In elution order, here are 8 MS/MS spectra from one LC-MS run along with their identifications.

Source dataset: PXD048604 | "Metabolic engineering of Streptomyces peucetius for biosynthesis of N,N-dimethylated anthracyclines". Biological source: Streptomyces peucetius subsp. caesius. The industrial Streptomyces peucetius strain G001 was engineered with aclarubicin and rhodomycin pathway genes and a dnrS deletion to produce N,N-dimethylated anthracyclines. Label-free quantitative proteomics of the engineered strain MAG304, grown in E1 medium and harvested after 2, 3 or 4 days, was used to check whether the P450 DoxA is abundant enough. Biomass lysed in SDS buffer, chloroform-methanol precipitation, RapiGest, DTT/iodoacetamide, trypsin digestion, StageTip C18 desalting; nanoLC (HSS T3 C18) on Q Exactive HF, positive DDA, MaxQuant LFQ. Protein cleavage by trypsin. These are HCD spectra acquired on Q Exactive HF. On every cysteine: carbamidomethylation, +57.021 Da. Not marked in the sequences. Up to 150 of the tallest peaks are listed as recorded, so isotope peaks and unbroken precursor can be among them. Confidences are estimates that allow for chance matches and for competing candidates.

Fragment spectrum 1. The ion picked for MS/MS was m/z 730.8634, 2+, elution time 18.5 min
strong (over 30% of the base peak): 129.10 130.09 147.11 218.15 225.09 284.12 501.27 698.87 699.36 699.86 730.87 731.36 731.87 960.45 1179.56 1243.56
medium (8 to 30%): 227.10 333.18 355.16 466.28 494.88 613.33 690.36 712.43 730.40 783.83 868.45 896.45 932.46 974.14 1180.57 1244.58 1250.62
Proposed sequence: RLTGNAEM[Oxidation]APADAK 0.90
Peak annotations:
129.10  y1-H2O+
130.09  y1-NH3+
147.11  y1+
218.15  y2+
284.12  int(PAD)
333.18  y3+
355.16  int(APAD)
501.27  y5+
613.33  b6+
896.45  b9-CH4SO+
932.46  a9+
960.45  b9+
1243.56  b12+

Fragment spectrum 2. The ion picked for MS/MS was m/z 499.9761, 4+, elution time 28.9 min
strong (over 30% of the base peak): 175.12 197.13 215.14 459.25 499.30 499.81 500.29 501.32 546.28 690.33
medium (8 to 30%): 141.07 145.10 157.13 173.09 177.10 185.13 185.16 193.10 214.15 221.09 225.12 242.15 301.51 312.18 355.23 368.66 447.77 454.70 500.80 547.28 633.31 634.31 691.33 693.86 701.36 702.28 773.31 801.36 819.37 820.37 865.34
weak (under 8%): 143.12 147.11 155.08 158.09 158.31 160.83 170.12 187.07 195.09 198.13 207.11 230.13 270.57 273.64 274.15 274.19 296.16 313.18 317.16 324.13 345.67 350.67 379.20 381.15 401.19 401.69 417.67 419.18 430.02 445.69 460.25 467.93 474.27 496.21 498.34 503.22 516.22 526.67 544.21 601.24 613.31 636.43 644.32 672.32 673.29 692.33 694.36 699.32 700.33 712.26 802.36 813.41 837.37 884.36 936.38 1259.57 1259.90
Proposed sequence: ELATGEHGYGYEGSSFHR 0.90
Peak annotations:
145.10  int(AT-CO)
155.08  int(AT-H2O)
157.13  int(LA-CO)
158.09  y1-NH3+
173.09  int(AT)
175.12  y1+
185.13  int(LA)
187.07  int(GE)
193.10  int(GY-CO)
195.09  int(HG)
215.14  a2+
221.09  int(GY)
225.12  b2-H2O+
230.13  y3++
273.64  y4++
296.16  b3-H2O+
312.18  y2+
313.18  y2+ M+1
317.16  y5++
324.13  int(GEH)
345.67  y6++
381.15  int(GEHG)
401.19  y7-H2O++
401.69  y7-H2O++ M+1
459.25  y3+
460.25  y3+ M+1
546.28  y4+
547.28  y4+ M+1
633.31  y5+
634.31  y5+ M+1
672.32  y6-H2O+
690.33  y6+
691.33  y6+ M+1
692.33  y6+ M+2
801.36  y7-H2O+
802.36  y7-H2O+ M+1
819.37  y7+
820.37  y7+ M+1

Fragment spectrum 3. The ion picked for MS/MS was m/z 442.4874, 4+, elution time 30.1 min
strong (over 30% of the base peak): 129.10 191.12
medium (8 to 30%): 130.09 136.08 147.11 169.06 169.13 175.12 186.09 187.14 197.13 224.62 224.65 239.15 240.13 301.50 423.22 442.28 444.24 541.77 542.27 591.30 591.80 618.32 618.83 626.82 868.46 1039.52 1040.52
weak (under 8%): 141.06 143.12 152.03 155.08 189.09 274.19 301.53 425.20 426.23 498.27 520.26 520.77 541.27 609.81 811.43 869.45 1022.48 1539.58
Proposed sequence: AFGQKPVGNGPYKFEK 0.90
Peak annotations:
129.10  y1-H2O+
130.09  y1-NH3+
136.08  immonium Y
147.11  y1+
191.12  a2+
423.22  y3+
520.26  y9++
520.77  y9++ M+1
609.81  y11-NH3++
618.32  y11++
618.83  y11++ M+1
811.43  y6+
868.46  y7+
1022.48  y9-NH3+
1039.52  y9+
1040.52  y9+ M+1

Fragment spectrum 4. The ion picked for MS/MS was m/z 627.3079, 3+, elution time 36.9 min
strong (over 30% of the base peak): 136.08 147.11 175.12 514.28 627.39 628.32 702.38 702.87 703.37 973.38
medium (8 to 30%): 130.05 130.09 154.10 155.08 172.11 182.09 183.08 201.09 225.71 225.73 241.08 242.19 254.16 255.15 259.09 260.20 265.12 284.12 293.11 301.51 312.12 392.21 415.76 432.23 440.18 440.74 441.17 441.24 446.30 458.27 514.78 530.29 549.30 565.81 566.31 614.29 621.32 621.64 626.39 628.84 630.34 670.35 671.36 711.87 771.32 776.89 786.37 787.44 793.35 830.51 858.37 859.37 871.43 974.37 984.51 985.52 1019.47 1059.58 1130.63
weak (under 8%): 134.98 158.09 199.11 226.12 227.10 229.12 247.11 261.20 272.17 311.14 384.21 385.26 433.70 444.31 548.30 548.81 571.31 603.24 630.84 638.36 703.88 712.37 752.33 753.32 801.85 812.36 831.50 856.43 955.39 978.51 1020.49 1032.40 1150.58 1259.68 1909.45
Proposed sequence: QAEEYEAGGDLRDSVLK 0.99
Peak annotations:
130.09  y1-NH3+
136.08  immonium Y
147.11  y1+
172.11  a2+
182.09  b2-H2O+
183.08  b2-NH3+
242.19  y2-H2O+
260.20  y2+
261.20  y2+ M+1
311.14  b3-H2O+
312.12  b3-NH3+
415.76  y7++
440.18  b4-H2O+
441.17  b4-NH3+
446.30  y4+
530.29  y10++
565.81  y11++
566.31  y11++ M+1
603.24  b5-H2O+
621.32  precursor-H2O+++
621.64  precursor-NH3+++
630.34  y12++
630.84  y12++ M+1
711.87  y13++
712.37  y13++ M+1
752.33  b14-H2O++
801.85  b15-H2O++
830.51  y7+
1032.40  b10-H2O+
1059.58  y10+
1130.63  y11+
1259.68  y12+

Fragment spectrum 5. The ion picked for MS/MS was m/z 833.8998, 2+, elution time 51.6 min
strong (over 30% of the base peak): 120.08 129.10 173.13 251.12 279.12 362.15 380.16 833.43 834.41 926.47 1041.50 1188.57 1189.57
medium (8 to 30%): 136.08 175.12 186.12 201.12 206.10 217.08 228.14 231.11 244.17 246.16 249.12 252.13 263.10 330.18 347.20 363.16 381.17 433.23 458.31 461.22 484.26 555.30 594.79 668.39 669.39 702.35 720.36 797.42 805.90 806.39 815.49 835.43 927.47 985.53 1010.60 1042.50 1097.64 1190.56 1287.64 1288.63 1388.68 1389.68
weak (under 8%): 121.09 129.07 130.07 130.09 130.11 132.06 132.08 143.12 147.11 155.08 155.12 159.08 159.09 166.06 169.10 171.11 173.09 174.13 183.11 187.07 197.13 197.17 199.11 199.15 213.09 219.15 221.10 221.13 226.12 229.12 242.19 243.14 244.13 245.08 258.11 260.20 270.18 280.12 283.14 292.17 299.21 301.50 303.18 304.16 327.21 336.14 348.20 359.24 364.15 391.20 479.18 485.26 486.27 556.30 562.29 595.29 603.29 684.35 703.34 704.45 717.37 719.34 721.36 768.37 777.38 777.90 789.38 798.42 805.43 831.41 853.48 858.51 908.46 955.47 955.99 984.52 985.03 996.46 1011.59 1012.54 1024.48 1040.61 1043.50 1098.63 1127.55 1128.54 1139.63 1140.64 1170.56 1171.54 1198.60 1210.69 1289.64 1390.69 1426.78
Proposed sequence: MFTVFDEELAHTAR 0.99
Peak annotations:
120.08  immonium F
121.09  immonium F M+1
155.08  int(TA-H2O)
173.09  int(TA)
173.13  int(TV-CO)
174.13  int(TV-CO) M+1
175.12  y1+
183.11  int(TV-H2O)
201.12  int(TV)
217.08  int(DE-CO)
221.13  int(FT-CO)
231.11  int(FT-H2O)
243.14  int(EL)
245.08  int(DE)
246.16  y2+
249.12  int(FT)
251.12  a2+
252.13  a2+ M+1
263.10  int(FD)
279.12  b2+
280.12  b2+ M+1
330.18  y3-NH3+
347.20  y3+
362.15  b3-H2O+
363.16  b3-H2O+ M+1
380.16  b3+
381.17  b3+ M+1
461.22  b4-H2O+
484.26  y4+
485.26  y4+ M+1
555.30  y5+
556.30  y5+ M+1
594.79  y10++
595.29  y10++ M+1
668.39  y6+
669.39  y6+ M+1
768.37  y13++
797.42  y7+
798.42  y7+ M+1
908.46  y8-H2O+
926.47  y8+
927.47  y8+ M+1
1024.48  y9-NH3+
1041.50  y9+
1042.50  y9+ M+1
1043.50  y9+ M+2
1170.56  y10-H2O+
1171.54  y10-NH3+
1188.57  y10+
1189.57  y10+ M+1
1190.56  y10+ M+2
1287.64  y11+
1288.63  y11+ M+1
1289.64  y11+ M+2
1388.68  y12+
1389.68  y12+ M+1
1390.69  y12+ M+2

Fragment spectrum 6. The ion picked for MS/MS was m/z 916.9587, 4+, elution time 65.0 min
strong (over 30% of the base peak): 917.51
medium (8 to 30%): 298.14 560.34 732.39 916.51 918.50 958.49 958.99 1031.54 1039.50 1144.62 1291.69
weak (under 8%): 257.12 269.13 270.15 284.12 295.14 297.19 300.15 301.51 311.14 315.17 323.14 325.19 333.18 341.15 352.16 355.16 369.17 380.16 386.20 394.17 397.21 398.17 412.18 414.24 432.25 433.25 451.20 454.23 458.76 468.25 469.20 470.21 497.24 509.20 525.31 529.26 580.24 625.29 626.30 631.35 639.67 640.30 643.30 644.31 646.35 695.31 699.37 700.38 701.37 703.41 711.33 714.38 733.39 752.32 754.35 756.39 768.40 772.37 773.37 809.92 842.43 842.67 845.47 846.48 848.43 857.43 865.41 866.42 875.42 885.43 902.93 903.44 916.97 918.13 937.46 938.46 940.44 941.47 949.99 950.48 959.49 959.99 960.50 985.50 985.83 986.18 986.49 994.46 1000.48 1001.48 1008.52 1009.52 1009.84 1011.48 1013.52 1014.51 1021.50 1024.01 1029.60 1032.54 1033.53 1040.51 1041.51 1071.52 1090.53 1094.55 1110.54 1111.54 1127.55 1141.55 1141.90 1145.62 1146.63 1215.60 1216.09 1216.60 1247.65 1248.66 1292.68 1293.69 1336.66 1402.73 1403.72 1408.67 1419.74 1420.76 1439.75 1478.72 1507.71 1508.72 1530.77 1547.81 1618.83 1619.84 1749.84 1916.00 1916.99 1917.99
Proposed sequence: IEGPGGEAPADLKGGEGDVPAEAQQFLDALGDKVEGK 0.99
Peak annotations:
257.12  int(QQ)
269.13  int(GPGG)
284.12  int(EGP)
298.14  int(EAP)
300.15  b3+
315.17  y3-H2O+
333.18  y3+
341.15  int(EGPG)
355.16  int(GEAP)
397.21  b4+
412.18  int(PGGEA)
414.24  y4-H2O+
432.25  y4+
433.25  y4+ M+1
454.23  b5+
458.76  y9++
497.24  int(PAEAQ)
525.31  int(PADLK)
560.34  y5+
640.30  b7+
646.35  y12++
701.37  y13-H2O++
711.33  b8+
714.38  y7-H2O+
732.39  y7+
733.39  y7+ M+1
809.92  y15++
845.47  y8+
846.48  y8+ M+1
875.42  b19++
949.99  y18-NH3++
958.49  y18++
958.99  y18++ M+1
959.49  y18++ M+2
959.99  y18++ M+3
985.50  y29+++
985.83  y29+++ M+1
994.46  b11+
1013.52  y10-H2O+
1014.51  y10-NH3+
1031.54  y10+
1032.54  y10+ M+1
1033.53  y10+ M+2
1141.55  y35+++
1141.90  y35+++ M+1
1144.62  y11+
1145.62  y11+ M+1
1146.63  y11+ M+2
1215.60  y24++
1216.09  y24++ M+1
1216.60  y24++ M+2
1291.69  y12+
1402.73  y13-NH3+
1419.74  y13+
1478.72  b16+
1530.77  y14-NH3+
1547.81  y14+
1618.83  y15+
1619.84  y15+ M+1
1749.84  b19+
1916.00  y18+

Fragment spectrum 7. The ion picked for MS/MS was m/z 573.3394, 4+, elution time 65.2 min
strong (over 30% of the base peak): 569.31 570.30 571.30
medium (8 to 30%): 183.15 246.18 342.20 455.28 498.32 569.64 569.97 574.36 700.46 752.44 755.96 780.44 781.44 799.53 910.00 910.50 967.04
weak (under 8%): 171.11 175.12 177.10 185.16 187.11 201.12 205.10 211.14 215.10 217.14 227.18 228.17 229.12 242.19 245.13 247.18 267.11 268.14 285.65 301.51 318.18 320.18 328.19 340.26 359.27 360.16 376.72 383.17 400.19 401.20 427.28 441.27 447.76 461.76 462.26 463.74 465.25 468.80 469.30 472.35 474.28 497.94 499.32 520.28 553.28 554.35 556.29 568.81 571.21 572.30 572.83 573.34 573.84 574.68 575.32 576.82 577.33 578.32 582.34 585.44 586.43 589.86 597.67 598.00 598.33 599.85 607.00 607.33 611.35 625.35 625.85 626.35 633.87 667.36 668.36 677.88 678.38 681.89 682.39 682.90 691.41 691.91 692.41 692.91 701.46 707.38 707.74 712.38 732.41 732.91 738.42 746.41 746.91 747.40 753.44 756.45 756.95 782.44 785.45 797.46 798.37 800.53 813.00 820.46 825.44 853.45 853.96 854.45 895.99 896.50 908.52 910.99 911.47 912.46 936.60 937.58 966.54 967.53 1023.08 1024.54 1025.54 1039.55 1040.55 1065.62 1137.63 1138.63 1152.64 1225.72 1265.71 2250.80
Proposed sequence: AVQRDPLKGFLEHVDLLLVK 0.99
Peak annotations:
171.11  b2+
177.10  int(GF-CO)
183.15  int(PL-CO)
187.11  int(VD-CO)
201.12  int(DL-CO)
205.10  int(GF)
211.14  int(PL)
215.10  int(VD)
227.18  int(LL)
228.17  y2-H2O+
229.12  int(DL)
242.19  int(LK)
246.18  y2+
247.18  y2+ M+1
267.11  int(EH)
285.65  b5++
318.18  int(GFL)
328.19  int(VDL)
340.26  int(LLL)
342.20  int(DLL)
359.27  y3+
400.19  int(QRD)
401.20  int(QRD) M+1
427.28  a4+
441.27  int(VDLL)
455.28  b4+
465.25  int(HVDL)
468.80  y8++
469.30  y8++ M+1
472.35  y4+
474.28  b9-H2O++
497.94  b13+++
553.28  b5-NH3+
569.31  b15+++
569.64  b15+++ M+1
569.97  b15+++ M+2
570.30  b5+
571.30  b5+ M+1
572.30  b5+ M+2
573.34  precursor++++
585.44  y5+
589.86  y10++
607.00  b16+++
607.33  b16+++ M+1
667.36  b6+
668.36  b6+ M+1
677.88  b12++
678.38  b12++ M+1
682.39  b18+++
691.91  y12++
692.41  y12++ M+1
692.91  y12++ M+2
700.46  y6+
746.41  b13++
746.91  b13++ M+1
752.44  a7+
753.44  a7+ M+1
755.96  y13++
780.44  b7+
781.44  b7+ M+1
782.44  b7+ M+2
799.53  y7+
800.53  y7+ M+1
853.45  b15++
853.96  b15++ M+1
854.45  b15++ M+2
908.52  b8+
910.00  b16++
910.50  b16++ M+1
936.60  y8+
966.54  b17++
967.04  b17++ M+1
1023.08  b18++
1065.62  y9+
1225.72  b11+

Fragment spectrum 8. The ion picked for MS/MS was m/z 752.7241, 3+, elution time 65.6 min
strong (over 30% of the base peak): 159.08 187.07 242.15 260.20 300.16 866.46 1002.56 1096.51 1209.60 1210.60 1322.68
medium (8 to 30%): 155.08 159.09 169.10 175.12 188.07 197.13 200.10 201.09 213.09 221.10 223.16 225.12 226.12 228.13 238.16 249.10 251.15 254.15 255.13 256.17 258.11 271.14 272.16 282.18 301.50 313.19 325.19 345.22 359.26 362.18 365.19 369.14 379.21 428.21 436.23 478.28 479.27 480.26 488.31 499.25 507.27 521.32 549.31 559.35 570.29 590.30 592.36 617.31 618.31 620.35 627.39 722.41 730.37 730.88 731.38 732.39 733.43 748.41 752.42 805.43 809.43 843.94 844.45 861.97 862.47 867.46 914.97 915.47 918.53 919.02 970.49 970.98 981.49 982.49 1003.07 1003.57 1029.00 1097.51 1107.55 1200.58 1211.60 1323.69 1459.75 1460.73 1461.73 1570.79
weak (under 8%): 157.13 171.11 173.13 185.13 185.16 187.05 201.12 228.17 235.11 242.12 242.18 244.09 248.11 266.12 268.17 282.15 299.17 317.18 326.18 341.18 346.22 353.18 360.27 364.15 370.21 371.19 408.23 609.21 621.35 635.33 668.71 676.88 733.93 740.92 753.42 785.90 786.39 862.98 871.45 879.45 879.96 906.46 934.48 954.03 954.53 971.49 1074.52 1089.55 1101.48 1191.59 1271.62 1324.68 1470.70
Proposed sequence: DALQAAVQHIIDDGSYAEVLK 0.99
Peak annotations:
157.13  int(AL-CO)
159.08  a2+
171.11  int(AV)
185.13  int(AL)
187.07  b2+
188.07  b2+ M+1
200.10  int(QA)
201.09  int(AE)
223.16  int(HI-CO)
228.13  int(VQ)
235.11  int(YA)
242.15  int(LQ)
251.15  int(HI)
260.20  y2+
266.12  int(QH)
271.14  int(QAA)
272.16  a3+
282.15  b3-H2O+
299.17  int(AVQ)
300.16  b3+
313.19  int(ALQ)
359.26  y3+
360.27  y3+ M+1
364.15  int(YAE)
365.19  int(VQH)
370.21  int(QAAV)
379.21  int(QHI)
428.21  b4+
436.23  int(AVQH)
478.28  int(VQHI)
488.31  y4+
499.25  b5+
559.35  y5+
570.29  b6+
722.41  y6+
730.37  y13++
785.90  y14-NH3++
786.39  y14-NH3++ M+1
809.43  y7+
843.94  y15++
866.46  y8+
867.46  y8+ M+1
879.45  y16++
879.96  y16++ M+1
906.46  y17-NH3++
914.97  y17++
915.47  y17++ M+1
934.48  b9+
970.49  y18-NH3++
970.98  y18-NH3++ M+1
981.49  y9+
982.49  y9+ M+1
1096.51  y10+
1097.51  y10+ M+1
1191.59  y11-H2O+
1209.60  y11+
1210.60  y11+ M+1
1211.60  y11+ M+2
1322.68  y12+
1323.69  y12+ M+1
1459.75  y13+
1570.79  y14-NH3+